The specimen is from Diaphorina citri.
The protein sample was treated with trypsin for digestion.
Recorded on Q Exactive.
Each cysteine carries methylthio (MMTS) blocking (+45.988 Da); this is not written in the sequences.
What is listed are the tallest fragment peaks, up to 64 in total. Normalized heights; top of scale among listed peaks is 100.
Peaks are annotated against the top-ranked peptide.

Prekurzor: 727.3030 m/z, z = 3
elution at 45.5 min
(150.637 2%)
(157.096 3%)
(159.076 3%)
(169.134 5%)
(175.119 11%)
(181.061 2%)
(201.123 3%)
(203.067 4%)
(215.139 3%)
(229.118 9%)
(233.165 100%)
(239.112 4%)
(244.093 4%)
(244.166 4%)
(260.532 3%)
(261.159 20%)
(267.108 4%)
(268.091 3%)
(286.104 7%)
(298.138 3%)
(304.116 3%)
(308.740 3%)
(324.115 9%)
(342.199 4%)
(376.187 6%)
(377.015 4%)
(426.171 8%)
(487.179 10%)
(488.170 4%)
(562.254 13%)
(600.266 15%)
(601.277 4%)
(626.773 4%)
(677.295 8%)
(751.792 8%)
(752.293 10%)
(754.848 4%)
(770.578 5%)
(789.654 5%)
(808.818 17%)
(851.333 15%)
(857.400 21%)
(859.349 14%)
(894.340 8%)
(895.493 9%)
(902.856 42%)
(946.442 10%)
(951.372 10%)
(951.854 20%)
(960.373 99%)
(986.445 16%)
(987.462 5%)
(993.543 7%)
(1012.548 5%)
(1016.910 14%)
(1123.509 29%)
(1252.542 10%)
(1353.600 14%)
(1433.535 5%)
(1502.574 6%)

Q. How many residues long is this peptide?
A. 17 amino acid residues.

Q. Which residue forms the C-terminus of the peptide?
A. Arginine (R)

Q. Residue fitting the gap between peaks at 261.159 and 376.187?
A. The gap equals 115.028 and corresponds to aspartate (D), which has a residue mass of 115.027.

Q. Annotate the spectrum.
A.
233.165,a2
960.373,y15++
902.856,y14++
1123.509,y8
857.400,y6
951.854,y15-NH3++
261.159,b2
808.818,y12++
986.445,y7
600.266,y4
859.349,y13++
1353.600,y10
1016.910,y16++
562.254,y8++
175.119,y1
951.372,y15-H2O++
487.179,y3
752.293,y11++ isotope
1252.542,y9
229.118,internal LD
324.115,y2
894.340,y14-NH3++
677.295,y10++
751.792,y11++
286.104,internal DST-H2O
1502.574,y11
376.187,b3
626.773,y9++
203.067,internal DS
267.108,internal EH
244.093,y3++
239.112,internal EH-CO
201.123,internal LD-CO
304.116,internal DST

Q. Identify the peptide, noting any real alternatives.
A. FLDSTNCTEHEKELYCR
Estimated probability: 99%

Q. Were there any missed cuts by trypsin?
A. 1 missed, following K12.

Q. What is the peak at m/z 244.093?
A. It is y3++ at m/z 244.093: the last 3 residues (YCR), charge 2+.

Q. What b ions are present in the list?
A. b2 and b3.